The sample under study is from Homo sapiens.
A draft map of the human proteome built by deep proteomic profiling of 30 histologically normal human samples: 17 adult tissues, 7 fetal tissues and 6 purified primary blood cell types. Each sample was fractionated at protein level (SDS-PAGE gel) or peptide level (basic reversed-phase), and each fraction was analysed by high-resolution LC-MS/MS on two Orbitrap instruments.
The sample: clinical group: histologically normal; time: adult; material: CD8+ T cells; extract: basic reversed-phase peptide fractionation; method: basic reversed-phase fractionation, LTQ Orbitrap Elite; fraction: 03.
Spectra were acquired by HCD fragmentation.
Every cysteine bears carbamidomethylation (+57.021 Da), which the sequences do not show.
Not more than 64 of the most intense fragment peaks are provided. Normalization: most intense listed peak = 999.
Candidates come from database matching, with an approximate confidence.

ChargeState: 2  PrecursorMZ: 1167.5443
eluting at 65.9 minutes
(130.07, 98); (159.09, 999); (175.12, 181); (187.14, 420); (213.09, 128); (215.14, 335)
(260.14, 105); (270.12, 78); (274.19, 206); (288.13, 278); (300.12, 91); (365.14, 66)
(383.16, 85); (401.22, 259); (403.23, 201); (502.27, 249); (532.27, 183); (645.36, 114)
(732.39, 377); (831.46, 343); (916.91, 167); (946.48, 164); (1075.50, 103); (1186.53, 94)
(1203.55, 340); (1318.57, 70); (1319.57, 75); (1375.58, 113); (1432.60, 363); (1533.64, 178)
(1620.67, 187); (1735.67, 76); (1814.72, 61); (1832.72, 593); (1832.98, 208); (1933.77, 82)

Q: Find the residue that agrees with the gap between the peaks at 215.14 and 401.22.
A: The residue mass of tryptophan (W) is 186.08, which matches the gap of 186.08.

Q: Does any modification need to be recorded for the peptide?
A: No modification to report.

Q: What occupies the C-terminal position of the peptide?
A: Arginine (R)

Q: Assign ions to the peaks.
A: y1 = 175.12, y2 = 274.19, y3 = 403.23, y4 = 532.27, y5 = 645.36, y6 = 732.39, y7 = 831.46, y8 = 946.48, y17++ = 916.91, b2 = 215.14, b3 = 401.22, b4 = 502.27, a2 = 187.14, internal PD = 213.09, internal WT-CO = 260.14, internal WT-H2O = 270.12, internal WT = 288.13, internal PDS = 300.12, immonium W = 159.09

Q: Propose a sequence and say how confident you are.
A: {"TLWTPDSTGGDQEDVSLEEVR": 0.99}

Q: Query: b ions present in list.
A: b2, b3 and b4.

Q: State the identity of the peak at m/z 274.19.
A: It is y2 at m/z 274.19: the last 2 residues (VR), charge 1+.